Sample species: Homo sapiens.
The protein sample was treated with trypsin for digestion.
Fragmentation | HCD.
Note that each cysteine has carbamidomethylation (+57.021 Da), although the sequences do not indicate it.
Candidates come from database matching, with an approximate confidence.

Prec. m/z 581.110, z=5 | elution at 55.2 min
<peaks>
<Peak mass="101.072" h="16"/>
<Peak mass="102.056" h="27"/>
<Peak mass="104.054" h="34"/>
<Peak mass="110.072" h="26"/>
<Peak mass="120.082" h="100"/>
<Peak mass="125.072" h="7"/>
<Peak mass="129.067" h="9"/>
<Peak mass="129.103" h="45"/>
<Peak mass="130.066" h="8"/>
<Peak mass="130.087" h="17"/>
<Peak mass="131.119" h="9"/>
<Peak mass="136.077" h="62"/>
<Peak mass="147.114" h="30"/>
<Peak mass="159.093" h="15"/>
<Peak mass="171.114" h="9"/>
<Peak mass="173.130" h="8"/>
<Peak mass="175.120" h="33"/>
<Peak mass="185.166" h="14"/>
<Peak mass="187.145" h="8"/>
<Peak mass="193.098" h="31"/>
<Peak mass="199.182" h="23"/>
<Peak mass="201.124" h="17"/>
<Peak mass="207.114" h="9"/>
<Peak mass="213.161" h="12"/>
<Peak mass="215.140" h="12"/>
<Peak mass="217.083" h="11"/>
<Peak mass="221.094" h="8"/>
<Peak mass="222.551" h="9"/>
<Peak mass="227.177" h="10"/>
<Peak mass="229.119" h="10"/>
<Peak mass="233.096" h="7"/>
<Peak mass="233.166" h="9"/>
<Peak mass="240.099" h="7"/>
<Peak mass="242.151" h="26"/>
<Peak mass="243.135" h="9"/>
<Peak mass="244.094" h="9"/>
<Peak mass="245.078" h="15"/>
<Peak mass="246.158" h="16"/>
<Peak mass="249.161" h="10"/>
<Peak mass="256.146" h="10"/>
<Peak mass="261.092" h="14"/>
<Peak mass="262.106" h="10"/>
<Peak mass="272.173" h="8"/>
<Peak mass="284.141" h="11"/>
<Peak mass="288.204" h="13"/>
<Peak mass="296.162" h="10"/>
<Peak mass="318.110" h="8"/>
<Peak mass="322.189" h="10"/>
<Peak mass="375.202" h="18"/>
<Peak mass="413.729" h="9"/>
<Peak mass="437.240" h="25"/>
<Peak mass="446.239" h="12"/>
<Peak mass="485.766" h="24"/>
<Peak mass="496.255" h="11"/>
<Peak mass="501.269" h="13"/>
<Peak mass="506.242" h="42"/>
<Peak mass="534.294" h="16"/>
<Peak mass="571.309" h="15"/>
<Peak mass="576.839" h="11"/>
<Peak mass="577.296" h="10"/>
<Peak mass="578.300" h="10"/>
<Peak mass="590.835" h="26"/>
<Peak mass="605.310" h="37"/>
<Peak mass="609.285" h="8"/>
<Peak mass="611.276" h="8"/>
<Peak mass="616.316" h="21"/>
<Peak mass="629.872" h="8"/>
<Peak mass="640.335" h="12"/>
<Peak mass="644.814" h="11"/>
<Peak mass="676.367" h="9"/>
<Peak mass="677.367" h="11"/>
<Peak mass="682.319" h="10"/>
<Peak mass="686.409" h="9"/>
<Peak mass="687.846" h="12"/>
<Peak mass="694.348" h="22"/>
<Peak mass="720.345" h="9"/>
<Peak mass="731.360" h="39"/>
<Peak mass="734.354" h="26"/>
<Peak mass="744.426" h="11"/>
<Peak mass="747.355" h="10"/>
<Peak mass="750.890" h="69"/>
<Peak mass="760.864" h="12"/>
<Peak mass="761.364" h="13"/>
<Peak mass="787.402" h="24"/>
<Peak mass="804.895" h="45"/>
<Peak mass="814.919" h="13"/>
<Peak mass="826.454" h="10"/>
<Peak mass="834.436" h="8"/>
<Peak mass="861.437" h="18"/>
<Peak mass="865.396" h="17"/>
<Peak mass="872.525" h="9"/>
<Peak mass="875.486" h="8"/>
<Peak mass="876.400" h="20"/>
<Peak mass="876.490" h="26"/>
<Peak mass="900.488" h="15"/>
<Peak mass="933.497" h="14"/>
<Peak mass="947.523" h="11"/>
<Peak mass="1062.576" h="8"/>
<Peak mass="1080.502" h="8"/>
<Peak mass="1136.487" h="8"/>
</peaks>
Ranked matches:
#1 KKETVSEAPPLLFSDEEEKEAQLGVK (probable, 90%)
Modifications: none
Elemental formula: C128H209N31O45
Intensity explained: 27%
Bonds covered: 11 of 25
Order taken from the database: E3-A8, D15-E18, E20-V25
Peak labels: Q immonium (101.07), E immonium (102.06), F immonium (120.08), b2(2+) (129.10), y1-NH3 (130.09), y1 (147.11), b8(2+) (437.24), b9(2+) (485.77), b10(2+) (534.29), b11(2+) (590.84), y12(2+) (687.85), y13(2+) (731.36), y7 (744.43), y14(2+) (804.90), y15(2+) (861.44), y8 (872.53)